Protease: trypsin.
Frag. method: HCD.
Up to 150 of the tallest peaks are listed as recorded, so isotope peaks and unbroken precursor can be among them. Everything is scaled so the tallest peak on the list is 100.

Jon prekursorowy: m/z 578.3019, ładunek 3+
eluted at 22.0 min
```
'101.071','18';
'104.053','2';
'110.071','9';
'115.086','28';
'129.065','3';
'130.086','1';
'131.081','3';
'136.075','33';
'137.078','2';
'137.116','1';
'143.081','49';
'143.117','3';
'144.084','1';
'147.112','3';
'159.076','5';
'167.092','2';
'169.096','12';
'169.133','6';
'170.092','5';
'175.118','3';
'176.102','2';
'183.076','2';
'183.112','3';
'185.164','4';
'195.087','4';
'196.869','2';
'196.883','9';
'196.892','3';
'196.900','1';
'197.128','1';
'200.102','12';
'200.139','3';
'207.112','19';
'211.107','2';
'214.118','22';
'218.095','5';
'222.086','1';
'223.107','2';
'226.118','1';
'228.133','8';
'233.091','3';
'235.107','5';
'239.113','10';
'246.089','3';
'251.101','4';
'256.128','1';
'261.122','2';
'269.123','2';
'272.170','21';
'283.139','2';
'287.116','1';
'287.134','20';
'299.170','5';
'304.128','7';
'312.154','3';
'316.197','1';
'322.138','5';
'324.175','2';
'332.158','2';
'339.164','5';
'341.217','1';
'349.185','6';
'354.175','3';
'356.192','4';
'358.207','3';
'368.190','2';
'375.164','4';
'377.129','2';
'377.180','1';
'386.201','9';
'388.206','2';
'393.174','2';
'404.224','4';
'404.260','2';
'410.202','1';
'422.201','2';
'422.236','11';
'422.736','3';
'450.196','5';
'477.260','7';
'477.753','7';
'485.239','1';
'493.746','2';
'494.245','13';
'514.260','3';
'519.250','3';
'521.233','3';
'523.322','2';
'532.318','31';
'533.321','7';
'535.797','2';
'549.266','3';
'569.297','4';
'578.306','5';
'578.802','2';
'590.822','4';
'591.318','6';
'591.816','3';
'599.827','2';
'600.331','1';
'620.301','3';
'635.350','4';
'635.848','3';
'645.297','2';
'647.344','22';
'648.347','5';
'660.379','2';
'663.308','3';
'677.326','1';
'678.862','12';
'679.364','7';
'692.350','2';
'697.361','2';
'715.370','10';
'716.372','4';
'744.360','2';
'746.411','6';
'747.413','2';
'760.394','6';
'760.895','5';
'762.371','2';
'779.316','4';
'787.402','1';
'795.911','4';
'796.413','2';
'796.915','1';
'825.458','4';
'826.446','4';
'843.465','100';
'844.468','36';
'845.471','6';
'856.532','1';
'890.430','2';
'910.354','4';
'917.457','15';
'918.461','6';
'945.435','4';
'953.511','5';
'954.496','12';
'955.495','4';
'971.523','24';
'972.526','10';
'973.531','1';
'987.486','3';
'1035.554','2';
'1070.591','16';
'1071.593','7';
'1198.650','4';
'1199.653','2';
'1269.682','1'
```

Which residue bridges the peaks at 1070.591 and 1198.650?
Delta = 128.059; match: glutamine (Q) (residue mass 128.059).

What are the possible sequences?
AAAYSAQVQPVDGATRK
Estimated confidence: 0.99

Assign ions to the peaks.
{"147.112": "y1", "404.260": "y3", "532.318": "y5", "647.344": "y6", "324.175": "y6++", "746.411": "y7", "843.465": "y8", "422.236": "y8++", "971.523": "y9", "1070.591": "y10", "535.797": "y10++", "1198.650": "y11", "599.827": "y11++", "1269.682": "y12", "635.350": "y12++", "678.862": "y13++", "760.394": "y14++", "795.911": "y15++", "143.081": "b2", "214.118": "b3", "377.180": "b4", "663.308": "b7", "762.371": "b8", "890.430": "b9", "987.486": "b10", "130.086": "y1-NH3", "825.458": "y8-H2O", "826.446": "y8-NH3", "953.511": "y9-H2O", "954.496": "y9-NH3", "477.260": "y9-H2O++", "477.753": "y9-NH3++", "590.822": "y11-H2O++", "591.318": "y11-NH3++", "787.402": "y15-NH3++", "645.297": "b7-H2O", "744.360": "b8-H2O", "115.086": "a2", "349.185": "a4", "578.306": "p+++", "129.065": "int GA", "131.081": "int SA-CO", "159.076": "int SA", "169.133": "int PV-CO", "197.128": "int PV", "200.102": "int AQ", "200.139": "int QV-CO", "207.112": "int AY-CO", "223.107": "int YS-CO", "226.118": "int QP", "228.133": "int QV", "233.091": "int YS-H2O", "235.107": "int AY", "251.101": "int YS", "269.123": "int SAQ-H2O", "287.134": "int SAQ", "299.170": "int AQV", "304.128": "int AYS-H2O", "312.154": "int PVD", "322.138": "int AYS", "356.192": "int QVQ", "386.201": "int SAQV", "393.174": "int AAYS", "450.196": "int YSAQ", "101.071": "Q immonium", "136.075": "Y immonium", "137.078": "Y immonium isotope", "144.084": "b2 isotope", "422.736": "y8++ isotope", "533.321": "y5 isotope", "591.816": "y11-NH3++ isotope", "600.331": "y11++ isotope", "635.848": "y12++ isotope", "648.347": "y6 isotope", "679.364": "y13++ isotope", "747.413": "y7 isotope", "760.895": "y14++ isotope", "796.413": "y15++ isotope", "796.915": "y15++ 2nd isotope", "844.468": "y8 isotope", "845.471": "y8 2nd isotope", "955.495": "y9-NH3 isotope", "972.526": "y9 isotope", "973.531": "y9 2nd isotope", "1071.593": "y10 isotope", "1199.653": "y11 isotope"}

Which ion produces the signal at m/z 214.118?
It is b3 at m/z 214.118: the first 3 residues (AAA), charge 1+.

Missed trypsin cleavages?
After R16; 1 in total.